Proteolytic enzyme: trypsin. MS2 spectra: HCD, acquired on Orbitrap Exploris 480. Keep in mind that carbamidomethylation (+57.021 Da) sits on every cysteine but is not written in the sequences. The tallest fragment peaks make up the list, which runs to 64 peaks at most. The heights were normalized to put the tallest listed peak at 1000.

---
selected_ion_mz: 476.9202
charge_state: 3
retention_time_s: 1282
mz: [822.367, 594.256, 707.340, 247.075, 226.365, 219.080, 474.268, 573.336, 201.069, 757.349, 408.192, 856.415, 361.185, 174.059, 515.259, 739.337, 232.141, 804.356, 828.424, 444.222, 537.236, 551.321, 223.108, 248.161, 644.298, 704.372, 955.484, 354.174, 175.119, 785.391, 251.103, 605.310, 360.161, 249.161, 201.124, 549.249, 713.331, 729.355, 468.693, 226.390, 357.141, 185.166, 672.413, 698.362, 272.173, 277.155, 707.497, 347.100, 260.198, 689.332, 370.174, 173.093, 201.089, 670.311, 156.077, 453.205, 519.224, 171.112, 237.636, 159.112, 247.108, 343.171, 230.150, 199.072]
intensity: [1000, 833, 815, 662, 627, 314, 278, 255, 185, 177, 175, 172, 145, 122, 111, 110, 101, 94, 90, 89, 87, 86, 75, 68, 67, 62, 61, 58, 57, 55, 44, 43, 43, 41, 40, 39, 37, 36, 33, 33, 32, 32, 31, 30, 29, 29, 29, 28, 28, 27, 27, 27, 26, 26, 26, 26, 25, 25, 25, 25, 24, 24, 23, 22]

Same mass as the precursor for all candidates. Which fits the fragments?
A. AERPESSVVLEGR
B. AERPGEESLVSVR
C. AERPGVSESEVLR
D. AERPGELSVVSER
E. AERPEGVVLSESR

A, i.e. AERPESSVVLEGR. b and y ions with a match: 12 for A, 2 for B, 2 for C, 2 for D and 2 for E.

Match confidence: very strong
Ion assignments:
a2	173.093
y1	175.119
b2	201.089
y2	232.141
y4²⁺	237.636
y3-H2O	343.171
y3	361.185
b7-H2O²⁺	370.174
y4	474.268
y5	573.336
b6	670.311
y6	672.413
a7	729.355
b7-H2O	739.337
b7	757.349
a8	828.424
b8	856.415
b9	955.484
Likely co-fragmented peptide: MDLGECTK (2+, m/z 477.21): b2 247.075, y2 248.161, b3 360.161, y3 408.192, y4 537.236, y5 594.256, y6 707.340, y7 822.367